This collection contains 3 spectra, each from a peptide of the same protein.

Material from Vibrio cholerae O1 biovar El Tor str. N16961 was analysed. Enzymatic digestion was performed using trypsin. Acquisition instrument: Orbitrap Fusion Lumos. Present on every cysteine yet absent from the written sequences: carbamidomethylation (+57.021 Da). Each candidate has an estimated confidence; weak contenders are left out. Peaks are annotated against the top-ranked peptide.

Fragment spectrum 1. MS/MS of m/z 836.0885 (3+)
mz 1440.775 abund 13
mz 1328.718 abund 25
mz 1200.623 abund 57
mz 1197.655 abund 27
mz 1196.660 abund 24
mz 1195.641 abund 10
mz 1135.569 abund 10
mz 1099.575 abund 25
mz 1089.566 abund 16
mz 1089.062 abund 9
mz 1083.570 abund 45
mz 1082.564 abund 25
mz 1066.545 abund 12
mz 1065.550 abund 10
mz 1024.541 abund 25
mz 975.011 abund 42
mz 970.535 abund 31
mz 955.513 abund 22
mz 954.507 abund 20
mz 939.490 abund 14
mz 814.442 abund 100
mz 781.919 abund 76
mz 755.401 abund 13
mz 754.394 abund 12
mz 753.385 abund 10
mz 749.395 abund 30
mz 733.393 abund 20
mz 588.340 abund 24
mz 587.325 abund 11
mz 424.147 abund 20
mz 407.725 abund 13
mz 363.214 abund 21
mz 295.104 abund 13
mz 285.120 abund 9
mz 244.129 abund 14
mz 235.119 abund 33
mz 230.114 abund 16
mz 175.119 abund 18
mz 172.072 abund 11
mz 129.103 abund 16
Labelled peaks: 814.44 y7; 781.92 y14^2+; 1200.62 y11; 975.01 y18^2+; 235.12 int. PH; 970.54 y9; 1328.72 y12; 1024.54 y19^2+; 1099.58 y10; 363.21 int. PHK; 733.39 y13^2+; 175.12 y1; 1089.57 y20^2+ 13C; 939.49 y17^2+; 407.73 y7^2+; 172.07 b2; 1089.06 y20^2+
First choice: GNGTEVASLDPHKTEGVPESNVIR
Confidence in the match: very high, 99%

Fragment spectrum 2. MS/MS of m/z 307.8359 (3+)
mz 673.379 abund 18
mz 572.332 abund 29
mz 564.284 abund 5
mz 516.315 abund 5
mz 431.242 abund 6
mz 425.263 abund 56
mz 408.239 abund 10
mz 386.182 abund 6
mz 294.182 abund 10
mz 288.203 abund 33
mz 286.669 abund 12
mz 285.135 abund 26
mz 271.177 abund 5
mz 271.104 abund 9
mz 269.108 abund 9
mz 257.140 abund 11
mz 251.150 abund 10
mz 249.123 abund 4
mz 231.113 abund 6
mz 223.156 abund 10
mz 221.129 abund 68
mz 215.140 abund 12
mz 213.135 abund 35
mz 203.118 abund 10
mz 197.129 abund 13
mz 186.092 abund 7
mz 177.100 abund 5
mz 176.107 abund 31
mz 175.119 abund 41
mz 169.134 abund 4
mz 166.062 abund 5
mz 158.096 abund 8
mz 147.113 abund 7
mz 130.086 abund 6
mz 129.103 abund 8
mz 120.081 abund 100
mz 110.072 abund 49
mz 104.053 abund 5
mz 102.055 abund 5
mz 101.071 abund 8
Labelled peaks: 120.08 imm F; 221.13 a2; 425.26 y3; 110.07 imm H; 175.12 y1; 213.14 y3^2+; 288.20 y2; 572.33 y4; 285.14 int. FH; 673.38 y5; 286.67 y4^2+; 257.14 int. FH-CO; 223.16 int. HI-CO; 408.24 y3-NH3; 251.15 int. HI; 386.18 int. TFH; 231.11 b2-H2O; 271.18 y2-NH3; 249.12 b2
First choice: TFTFHIR
Confidence in the match: very high, 99%

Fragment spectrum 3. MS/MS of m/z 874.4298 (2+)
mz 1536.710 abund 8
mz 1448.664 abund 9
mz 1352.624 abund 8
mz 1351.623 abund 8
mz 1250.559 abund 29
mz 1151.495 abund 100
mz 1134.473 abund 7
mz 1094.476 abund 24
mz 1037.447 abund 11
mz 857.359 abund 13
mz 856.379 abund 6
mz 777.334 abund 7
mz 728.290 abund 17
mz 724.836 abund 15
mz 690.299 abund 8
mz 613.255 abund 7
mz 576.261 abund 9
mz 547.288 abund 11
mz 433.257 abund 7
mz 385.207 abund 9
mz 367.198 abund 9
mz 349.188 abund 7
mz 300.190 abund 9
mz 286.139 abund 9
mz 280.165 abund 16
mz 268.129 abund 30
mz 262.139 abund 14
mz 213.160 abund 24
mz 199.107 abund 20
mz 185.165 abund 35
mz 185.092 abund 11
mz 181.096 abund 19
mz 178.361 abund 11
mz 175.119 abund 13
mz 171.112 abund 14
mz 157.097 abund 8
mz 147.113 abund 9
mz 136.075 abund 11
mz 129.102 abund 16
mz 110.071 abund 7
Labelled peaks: 1151.50 y11; 185.17 a2; 268.13 int. SPT-H2O; 1250.56 y12; 1094.48 y10; 213.16 b2; 199.11 int. PT; 181.10 int. PT-H2O; 129.10 y1-H2O; 724.84 y14^2+; 262.14 y2; 171.11 int. PT-CO; 857.36 y8-NH3; 185.09 int. SP; 136.08 imm Y; 1037.45 y9; 300.19 b3; 286.14 int. SPT; 1448.66 y14; 147.11 y1; 385.21 int. VSPT; 576.26 y5; 1352.62 y13 13C; 1351.62 y13; 690.30 y6; 157.10 int. VG; 613.26 int. PSNNAE; 1134.47 y11-NH3; 777.33 y7; 856.38 y8-H2O
First choice: LVSPTVGGYPSNNAEDK
Confidence in the match: very high, 99%

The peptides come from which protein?
Oligopeptide ABC transporter, periplasmic oligopeptide-binding protein (VC_1091, Q9KT14).

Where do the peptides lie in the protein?
GNGTEVASLDPHKTEGVPESNVIR (45-68), TFTFHIR (98-104), LVSPTVGGYPSNNAEDK (516-532).

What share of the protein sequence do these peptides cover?
Of 543 residues, they cover 48 (9%).